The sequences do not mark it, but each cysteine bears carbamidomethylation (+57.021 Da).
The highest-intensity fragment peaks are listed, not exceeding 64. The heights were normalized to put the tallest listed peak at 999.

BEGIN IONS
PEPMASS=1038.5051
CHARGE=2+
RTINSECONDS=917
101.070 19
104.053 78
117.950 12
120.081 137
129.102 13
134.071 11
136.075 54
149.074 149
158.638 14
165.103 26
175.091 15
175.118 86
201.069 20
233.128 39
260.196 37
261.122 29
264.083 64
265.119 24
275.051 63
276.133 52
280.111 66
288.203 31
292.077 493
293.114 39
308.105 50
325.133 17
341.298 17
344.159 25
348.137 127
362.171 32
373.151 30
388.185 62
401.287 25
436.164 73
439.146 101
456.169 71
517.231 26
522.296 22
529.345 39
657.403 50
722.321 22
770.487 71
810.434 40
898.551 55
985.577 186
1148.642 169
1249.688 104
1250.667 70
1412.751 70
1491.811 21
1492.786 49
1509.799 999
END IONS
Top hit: MCFQPYTYSQLQQILR
Confidence: confident
Alternatives: n/a
Modifications: only the fixed ones; Molecular formula: C93H142N24O26S2; Bonds covered: 14 of 15; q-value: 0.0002; Precursor neutral mass: 2074.996 Da; Residues whose order the peaks leave open: M1-C2
Fragment matches: 101.070 (immonium Q), 104.053 (immonium M), 120.081 (immonium F), 136.075 (immonium Y), 175.118 (y1), 233.128 (int(PY-CO)), 261.122 (int(PY)), 264.083 (a2), 265.119 (int(YT)), 276.133 (int(FQ)), 280.111 (int(CF-CO)), 288.203 (y2), 292.077 (b2), 308.105 (int(CF)), 344.159 (int(PYT-H2O)), 362.171 (int(PYT)), 401.287 (y3), 436.164 (int(CFQ)), 439.146 (b3), 529.345 (y4), 657.403 (y5), 770.487 (y6), 810.434 (y13-H2O^2), 898.551 (y7), 985.577 (y8), 1148.642 (y9), 1249.688 (y10), 1412.751 (y11), 1492.786 (y12-NH3), 1509.799 (y12)

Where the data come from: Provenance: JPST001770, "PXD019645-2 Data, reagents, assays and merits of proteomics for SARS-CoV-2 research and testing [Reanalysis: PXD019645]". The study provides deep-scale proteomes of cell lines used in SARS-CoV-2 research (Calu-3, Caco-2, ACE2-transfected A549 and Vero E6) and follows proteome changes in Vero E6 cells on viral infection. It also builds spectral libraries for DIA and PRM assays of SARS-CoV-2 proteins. Cleavage enzyme: trypsin. Spectra from Orbitrap Fusion Lumos.